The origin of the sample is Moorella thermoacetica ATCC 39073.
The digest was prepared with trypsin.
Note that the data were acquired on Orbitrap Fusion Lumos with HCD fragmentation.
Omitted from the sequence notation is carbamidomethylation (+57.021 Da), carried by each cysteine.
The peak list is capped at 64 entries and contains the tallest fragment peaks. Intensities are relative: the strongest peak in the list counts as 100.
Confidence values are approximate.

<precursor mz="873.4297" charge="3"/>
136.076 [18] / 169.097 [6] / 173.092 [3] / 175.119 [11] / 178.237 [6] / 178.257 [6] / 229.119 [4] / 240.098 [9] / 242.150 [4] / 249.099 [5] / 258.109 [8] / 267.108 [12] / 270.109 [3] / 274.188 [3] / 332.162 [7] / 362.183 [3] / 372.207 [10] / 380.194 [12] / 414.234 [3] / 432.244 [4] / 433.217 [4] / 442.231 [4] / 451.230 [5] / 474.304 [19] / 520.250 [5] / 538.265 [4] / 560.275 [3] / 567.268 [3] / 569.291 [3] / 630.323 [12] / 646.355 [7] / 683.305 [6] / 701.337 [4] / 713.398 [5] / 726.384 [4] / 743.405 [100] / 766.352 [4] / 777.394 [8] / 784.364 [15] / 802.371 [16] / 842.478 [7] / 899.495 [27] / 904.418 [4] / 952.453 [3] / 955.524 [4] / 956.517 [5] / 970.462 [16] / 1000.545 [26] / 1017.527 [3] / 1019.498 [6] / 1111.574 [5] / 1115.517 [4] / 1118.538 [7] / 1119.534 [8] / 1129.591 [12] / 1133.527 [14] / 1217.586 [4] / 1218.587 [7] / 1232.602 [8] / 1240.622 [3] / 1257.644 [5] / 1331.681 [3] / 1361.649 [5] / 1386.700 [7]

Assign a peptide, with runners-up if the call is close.
EHLASYTPAYVEQETGVPGDTVVR (prob. 0.99)

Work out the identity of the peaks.
- 743.405: y7
- 899.495: y9
- 1000.545: y10
- 474.304: y4
- 136.076: Y immonium
- 802.371: b7
- 970.462: b9
- 784.364: b7-H2O
- 1133.527: b10
- 1129.591: y11
- 267.108: b2
- 380.194: b3
- 175.119: y1
- 372.207: y7++
- 240.098: int(EQ-H2O)
- 1232.602: b11
- 258.109: int(EQ)
- 1386.700: y13
- 646.355: y6
- 842.478: y8
- 332.162: int(PAY)
- 169.097: int(PA)
- 249.099: b2-H2O
- 1257.644: y12
- 451.230: b4
- 520.250: b5-H2O
- 1361.649: b12
- 1111.574: y11-H2O
- 229.119: int(VE)
- 538.265: b5
- 433.217: b4-H2O
- 726.384: y7-NH3
- 1115.517: b10-H2O
- 362.183: b3-H2O
- 567.268: b10++
- 560.275: int(PAYVE)
- 270.109: int(PGD)
- 569.291: int(PGDTVV)
- 952.453: b9-H2O
- 274.188: y2
- 1240.622: y12-NH3

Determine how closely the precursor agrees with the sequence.
Using the theoretical m/z of 873.4293, one obtains an error of +0.5 ppm.